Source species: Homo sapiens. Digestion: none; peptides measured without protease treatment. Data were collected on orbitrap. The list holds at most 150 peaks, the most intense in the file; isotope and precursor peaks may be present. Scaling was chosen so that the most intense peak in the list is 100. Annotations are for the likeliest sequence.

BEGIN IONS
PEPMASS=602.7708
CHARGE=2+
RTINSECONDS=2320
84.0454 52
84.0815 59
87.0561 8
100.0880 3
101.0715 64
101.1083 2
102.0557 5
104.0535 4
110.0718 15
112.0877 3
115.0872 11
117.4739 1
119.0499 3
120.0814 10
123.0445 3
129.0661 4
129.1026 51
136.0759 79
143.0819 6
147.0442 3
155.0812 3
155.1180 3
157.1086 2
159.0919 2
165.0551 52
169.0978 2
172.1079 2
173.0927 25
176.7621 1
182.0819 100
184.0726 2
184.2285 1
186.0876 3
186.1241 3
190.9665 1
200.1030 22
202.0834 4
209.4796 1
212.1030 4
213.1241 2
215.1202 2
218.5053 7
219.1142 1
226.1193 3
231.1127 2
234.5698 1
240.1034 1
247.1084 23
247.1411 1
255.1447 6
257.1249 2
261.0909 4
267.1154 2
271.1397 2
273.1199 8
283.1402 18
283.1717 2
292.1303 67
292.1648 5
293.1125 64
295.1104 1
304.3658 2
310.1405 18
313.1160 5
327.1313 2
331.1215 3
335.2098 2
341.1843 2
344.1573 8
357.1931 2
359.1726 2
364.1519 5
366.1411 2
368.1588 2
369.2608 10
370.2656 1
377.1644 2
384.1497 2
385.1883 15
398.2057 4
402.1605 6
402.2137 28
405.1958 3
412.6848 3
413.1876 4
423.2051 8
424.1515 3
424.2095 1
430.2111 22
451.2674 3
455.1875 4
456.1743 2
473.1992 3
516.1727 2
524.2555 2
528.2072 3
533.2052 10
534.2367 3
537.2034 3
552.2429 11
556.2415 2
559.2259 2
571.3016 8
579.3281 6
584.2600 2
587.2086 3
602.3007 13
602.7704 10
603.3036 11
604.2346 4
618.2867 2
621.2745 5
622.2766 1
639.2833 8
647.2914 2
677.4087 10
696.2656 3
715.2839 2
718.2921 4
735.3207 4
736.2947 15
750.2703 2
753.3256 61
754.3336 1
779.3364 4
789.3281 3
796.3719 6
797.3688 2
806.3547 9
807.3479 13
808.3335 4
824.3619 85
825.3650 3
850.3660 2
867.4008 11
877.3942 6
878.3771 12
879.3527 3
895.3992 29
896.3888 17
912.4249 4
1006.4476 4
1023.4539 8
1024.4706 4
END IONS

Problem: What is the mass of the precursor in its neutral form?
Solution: Using (m/z − 1.00728) × 2, the mass is 1203.527 Da.

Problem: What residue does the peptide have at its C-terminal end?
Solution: The residue is tyrosine (Y).

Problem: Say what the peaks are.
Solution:
182.0819	y1 +Y
310.1405	y2 +Q
292.1648	b2 +KY
423.2051	b3 +M
552.2429	b4 +E
639.2833	b5 +S
753.3256	b6 +N
377.1644	b6(2+)
824.3619	b7 +A
412.6848	b7(2+)
895.3992	b8 +A
1023.4539	b9 +Q
292.1303	y2-H2O
293.1125	y2-NH3
364.1519	y3-NH3
405.1958	b3-H2O
534.2367	b4-H2O
621.2745	b5-H2O
735.3207	b6-H2O
736.2947	b6-NH3
368.1588	b6-H2O(2+)
806.3547	b7-H2O
807.3479	b7-NH3
877.3942	b8-H2O
878.3771	b8-NH3
1006.4476	b9-NH3
101.1083	a1
524.2555	a4
796.3719	a7
867.4008	a8
602.7704	parent(2+)
115.0872	internal-AA-CO
143.0819	internal-AA
172.1079	internal-AQ-CO
184.0726	internal-SN-H2O
186.0876	internal-NA
200.1030	internal-AQ
202.0834	internal-SN
257.1249	internal-NAA
261.0909	internal-ME
267.1154	internal-YM-CO
271.1397	internal-AAQ
273.1199	internal-SNA
295.1104	internal-YM
344.1573	internal-SNAA
402.1605	internal-ESNA
424.1515	internal-YME
84.0454	imm(E-H2O)
84.0815	imm(K-NH3)
87.0561	imm(N)
101.0715	imm(Q)
102.0557	imm(E)
104.0535	imm(M)
136.0759	imm(Y)
424.2095	b3 isotope
622.2766	b5-H2O isotope
754.3336	b6 isotope
797.3688	a7 isotope
825.3650	b7 isotope

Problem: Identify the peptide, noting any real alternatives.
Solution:
* KYMESNAAQY, probability 0.99

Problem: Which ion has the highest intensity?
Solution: The ion observed at m/z 182.0819 is y1. It represents the last residue (Y), charge 1+.